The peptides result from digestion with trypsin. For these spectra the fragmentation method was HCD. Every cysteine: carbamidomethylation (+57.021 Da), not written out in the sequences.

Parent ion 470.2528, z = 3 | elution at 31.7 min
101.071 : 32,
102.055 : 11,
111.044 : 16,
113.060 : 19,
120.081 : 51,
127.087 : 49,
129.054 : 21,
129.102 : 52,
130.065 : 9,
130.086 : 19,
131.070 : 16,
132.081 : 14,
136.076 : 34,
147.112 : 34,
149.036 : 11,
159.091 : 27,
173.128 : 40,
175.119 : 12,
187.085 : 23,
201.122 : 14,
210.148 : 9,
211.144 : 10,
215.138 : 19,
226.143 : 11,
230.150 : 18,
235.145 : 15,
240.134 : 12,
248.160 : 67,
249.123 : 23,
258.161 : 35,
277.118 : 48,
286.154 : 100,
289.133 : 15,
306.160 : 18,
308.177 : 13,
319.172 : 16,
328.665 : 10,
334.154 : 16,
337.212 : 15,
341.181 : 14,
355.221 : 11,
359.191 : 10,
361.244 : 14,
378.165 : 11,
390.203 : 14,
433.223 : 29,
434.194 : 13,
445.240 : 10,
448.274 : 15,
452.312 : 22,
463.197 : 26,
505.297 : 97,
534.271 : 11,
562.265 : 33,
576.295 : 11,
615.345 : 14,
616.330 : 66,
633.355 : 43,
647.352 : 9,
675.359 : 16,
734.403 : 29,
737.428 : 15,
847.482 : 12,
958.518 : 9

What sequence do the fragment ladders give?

Precursor neutral mass is 1407.737 Da (m/z 470.2528, charge state 3+).

Beginning at water plus a proton (19.018), read the y ions from the C-terminus:
y1 147.112: +128.094 = K
y2 248.160: +101.048 = T
y3 361.244: +113.084 = L/I
y4 448.274: +87.030 = S
y5 505.297: +57.023 = G
y6 633.355: +128.058 = Q
y7 734.403: +101.048 = T
y8 847.482: +113.079 = L/I
From the last y ion up to MH+: 561.26 = a stretch that the mass alone does not identify

b series read N-terminus first; origin at a proton (1.007):
b2 286.154: +285.147 = a mass that would fit E + R, or V + W
b3 433.223: +147.069 = F
b4 562.265: +129.042 = E

What the steps support is [285.147]FELTQGSLTK; they leave the rest open. Any L could be I.

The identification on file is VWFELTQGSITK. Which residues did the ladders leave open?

285.147 Da is VW, whose residues add up to 285.148.
Calculated mass 1407.740 Da; observed 1407.737 Da.

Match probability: 0.99
Labelled peaks: 101.071: imm. Q | 102.055: imm. E | 120.081: imm. F | 129.102: y1-H2O+ | 130.086: y1-NH3+ | 147.112: y1+ | 159.091: imm. W | 173.128: internal SI-CO | 201.122: internal SI | 215.138: internal LT | 230.150: y2-H2O+ | 248.160: y2+ | 249.123: internal FE-CO | 258.161: a2+ | 277.118: internal FE | 286.154: b2+ | 306.160: internal WF-CO | 308.177: y6-H2O++ | 334.154: internal WF | 359.191: y7-NH3++ | 361.244: y3+ | 390.203: internal FEL | 433.223: b3+ | 448.274: y4+ | 463.197: internal WFE | 505.297: y5+ | 534.271: a4+ | 562.265: b4+ | 615.345: y6-H2O+ | 616.330: y6-NH3+ | 633.355: y6+ | 734.403: y7+ | 847.482: y8+ | 958.518: y9-H2O+